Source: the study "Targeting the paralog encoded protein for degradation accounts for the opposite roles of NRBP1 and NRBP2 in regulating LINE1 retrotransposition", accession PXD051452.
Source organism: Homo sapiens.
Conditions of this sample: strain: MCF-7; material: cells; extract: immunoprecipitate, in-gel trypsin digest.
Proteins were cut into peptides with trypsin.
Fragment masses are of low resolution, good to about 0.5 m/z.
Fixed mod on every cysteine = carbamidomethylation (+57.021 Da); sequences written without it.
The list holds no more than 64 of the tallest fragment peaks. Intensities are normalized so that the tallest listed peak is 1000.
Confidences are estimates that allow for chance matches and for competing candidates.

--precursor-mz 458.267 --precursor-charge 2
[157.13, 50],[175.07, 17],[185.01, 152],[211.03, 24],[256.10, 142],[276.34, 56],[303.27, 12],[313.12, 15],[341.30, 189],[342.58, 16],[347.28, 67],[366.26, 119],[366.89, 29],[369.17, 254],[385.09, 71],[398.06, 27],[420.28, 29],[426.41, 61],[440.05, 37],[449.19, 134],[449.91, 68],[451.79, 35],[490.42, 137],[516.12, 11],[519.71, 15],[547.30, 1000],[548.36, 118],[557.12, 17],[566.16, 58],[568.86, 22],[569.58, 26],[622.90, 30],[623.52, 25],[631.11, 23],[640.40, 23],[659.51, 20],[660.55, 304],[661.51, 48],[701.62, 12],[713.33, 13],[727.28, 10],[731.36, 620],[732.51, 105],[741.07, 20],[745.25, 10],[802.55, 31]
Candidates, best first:
- LAAIGE[Methyl]ATR (0.90)
Modifications: methylation on E6; Calculated monoisotopic mass: 914.5185 Da; Bonds covered: 7 of 8; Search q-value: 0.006; Organism: Homo sapiens; Observed mass: 914.519 Da; Order not fixed by the main ion series: T8-R9
Labelled peaks: [(276.34, "y2"), (347.28, "y3"), (490.42, "y4"), (547.30, "y5"), (660.55, "y6"), (731.36, "y7"), (366.26, "y7^2+"), (802.55, "y8"), (185.01, "b2"), (256.10, "b3"), (369.17, "b4"), (426.41, "b5"), (569.58, "b6"), (640.40, "b7"), (341.30, "a4"), (449.19, "parent-H2O^2+"), (548.36, "y5 isotope"), (661.51, "y6 isotope"), (732.51, "y7 isotope")]